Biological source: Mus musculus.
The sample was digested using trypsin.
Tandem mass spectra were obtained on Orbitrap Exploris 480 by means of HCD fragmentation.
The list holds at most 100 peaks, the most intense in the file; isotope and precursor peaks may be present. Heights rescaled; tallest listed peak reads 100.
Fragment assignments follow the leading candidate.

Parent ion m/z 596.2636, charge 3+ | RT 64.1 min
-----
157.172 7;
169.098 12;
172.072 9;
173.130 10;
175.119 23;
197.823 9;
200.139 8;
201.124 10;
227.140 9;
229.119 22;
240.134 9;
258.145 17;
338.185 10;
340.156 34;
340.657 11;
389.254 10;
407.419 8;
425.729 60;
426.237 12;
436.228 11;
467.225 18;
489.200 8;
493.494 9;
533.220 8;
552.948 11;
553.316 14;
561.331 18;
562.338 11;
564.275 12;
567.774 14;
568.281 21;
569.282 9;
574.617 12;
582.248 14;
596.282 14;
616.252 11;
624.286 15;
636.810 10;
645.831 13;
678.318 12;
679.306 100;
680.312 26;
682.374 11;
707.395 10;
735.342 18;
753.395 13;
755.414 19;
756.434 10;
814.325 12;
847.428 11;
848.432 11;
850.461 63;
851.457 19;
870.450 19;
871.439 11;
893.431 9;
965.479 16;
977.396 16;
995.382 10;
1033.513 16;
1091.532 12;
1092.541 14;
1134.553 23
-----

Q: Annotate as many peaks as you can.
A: y1 +R = 175.119, y2 +Y = 338.185, y3 +E = 467.225, y4 +D = 582.248, y5 +P = 679.306, y5++ = 340.156, y7 +TI = 893.431, b5 = 616.252, b8 +DYT = 995.382, b8-H2O = 977.396, b8-H2O++ = 489.200, y5++ isotope = 340.657, y5 isotope = 680.312

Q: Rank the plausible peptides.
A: DENKEDYTIPDEYR, 0.99